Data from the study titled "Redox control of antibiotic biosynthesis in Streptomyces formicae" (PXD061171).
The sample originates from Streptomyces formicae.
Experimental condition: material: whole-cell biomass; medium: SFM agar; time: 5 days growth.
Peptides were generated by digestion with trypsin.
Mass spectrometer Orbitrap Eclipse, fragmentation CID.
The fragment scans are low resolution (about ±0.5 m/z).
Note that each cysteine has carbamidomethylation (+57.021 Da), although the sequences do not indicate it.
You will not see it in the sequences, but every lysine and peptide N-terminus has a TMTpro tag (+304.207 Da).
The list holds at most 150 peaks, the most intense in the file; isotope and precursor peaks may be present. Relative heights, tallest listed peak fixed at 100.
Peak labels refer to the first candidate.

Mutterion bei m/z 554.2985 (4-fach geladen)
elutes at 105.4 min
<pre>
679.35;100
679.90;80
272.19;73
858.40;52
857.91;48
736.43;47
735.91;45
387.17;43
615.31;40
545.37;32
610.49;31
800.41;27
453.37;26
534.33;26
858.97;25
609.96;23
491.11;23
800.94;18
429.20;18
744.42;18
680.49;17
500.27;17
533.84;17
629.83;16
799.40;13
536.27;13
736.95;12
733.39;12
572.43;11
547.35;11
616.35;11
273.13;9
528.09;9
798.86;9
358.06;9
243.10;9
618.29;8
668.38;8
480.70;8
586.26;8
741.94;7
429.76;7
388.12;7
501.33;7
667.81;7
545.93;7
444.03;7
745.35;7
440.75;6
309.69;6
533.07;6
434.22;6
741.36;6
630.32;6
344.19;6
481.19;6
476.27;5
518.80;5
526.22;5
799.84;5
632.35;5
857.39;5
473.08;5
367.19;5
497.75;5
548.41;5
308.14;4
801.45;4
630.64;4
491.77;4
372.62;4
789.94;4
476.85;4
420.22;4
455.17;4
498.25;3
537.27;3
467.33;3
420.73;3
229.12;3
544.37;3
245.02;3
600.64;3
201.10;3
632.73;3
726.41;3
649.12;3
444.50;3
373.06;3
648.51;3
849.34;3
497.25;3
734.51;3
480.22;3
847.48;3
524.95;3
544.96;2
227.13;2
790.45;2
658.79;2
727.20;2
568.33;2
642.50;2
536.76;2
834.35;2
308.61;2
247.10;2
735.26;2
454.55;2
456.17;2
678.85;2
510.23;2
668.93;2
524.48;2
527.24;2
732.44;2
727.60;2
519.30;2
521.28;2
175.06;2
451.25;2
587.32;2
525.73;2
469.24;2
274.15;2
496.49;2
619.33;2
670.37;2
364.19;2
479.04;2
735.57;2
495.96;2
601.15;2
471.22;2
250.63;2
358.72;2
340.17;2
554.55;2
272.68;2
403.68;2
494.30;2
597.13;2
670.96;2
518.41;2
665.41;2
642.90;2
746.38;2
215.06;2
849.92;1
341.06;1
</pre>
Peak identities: {"272.19": "y2", "387.17": "y3", "500.27": "y4", "615.31": "y5", "744.42": "y6", "857.39": "y7", "429.20": "y7++", "799.40": "y14++", "434.22": "b1", "547.35": "b2", "618.29": "b3", "733.39": "b4", "629.83": "b9++", "679.35": "b10++", "735.91": "b11++", "800.41": "b12++", "858.40": "b13++", "388.12": "y3 isotope", "501.33": "y4 isotope", "548.41": "b2 isotope", "616.35": "y5 isotope", "619.33": "b3 isotope", "734.51": "b4 isotope", "745.35": "y6 isotope"}
Rank 1: EIADFAVHAVLEDLDPR, probability 99%
Modified residues: only the fixed ones; Calculated monoisotopic mass: 2213.1653 Da; Bonds covered: 11 of 16; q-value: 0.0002; Protein's organism: Streptomyces formicae; Precursor neutral mass: 2213.165 Da; Order not shown by the fragments: F5-A9, P16-R17